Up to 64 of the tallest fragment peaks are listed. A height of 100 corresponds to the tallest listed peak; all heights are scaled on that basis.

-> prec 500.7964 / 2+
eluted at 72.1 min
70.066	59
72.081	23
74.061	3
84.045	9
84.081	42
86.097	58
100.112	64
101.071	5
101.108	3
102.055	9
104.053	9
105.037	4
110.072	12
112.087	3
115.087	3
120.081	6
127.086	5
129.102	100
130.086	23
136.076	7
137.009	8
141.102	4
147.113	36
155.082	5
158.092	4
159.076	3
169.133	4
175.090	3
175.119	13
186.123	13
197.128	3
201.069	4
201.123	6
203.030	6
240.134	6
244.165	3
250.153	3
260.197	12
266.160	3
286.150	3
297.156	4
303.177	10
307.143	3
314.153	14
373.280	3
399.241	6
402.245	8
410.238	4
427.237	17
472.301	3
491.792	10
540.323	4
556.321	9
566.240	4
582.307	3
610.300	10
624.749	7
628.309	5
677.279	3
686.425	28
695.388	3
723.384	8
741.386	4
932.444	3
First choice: EGKPCIIIK
Conf.: high
Mods: none
Matched intensity: 61%
Bonds covered: 4 of 8
Peak identities:
- 70.066: imm(P)
- 84.045: imm(E-18)
- 84.081: imm(K-17)
- 86.097: imm(L/I)
- 101.108: imm(K)
- 102.055: a1
- 129.102: y1-18
- 130.086: y1-17
- 147.113: y1
- 159.076: a2
- 260.197: y2
- 297.156: b3-18
- 314.153: internal PCI
- 373.280: y3
- 427.237: internal PCII
- 491.792: parent-18(2+)
- 540.323: internal PCIII
- 610.300: b6-18
- 628.309: b6
- 686.425: y6
- 723.384: b7-18
- 741.386: b7

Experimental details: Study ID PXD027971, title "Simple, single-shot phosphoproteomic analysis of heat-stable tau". Species listed for the study: Macaca mulatta and Rattus norvegicus. Recorded for this sample: material: dorsolateral prefrontal cortex; time: 19.5 years of age; age group: aged, low tau phosphorylation; extract: heat-stable fraction, total lysate (unenriched). The digest was prepared with trypsin. Spectra were acquired on Q Exactive.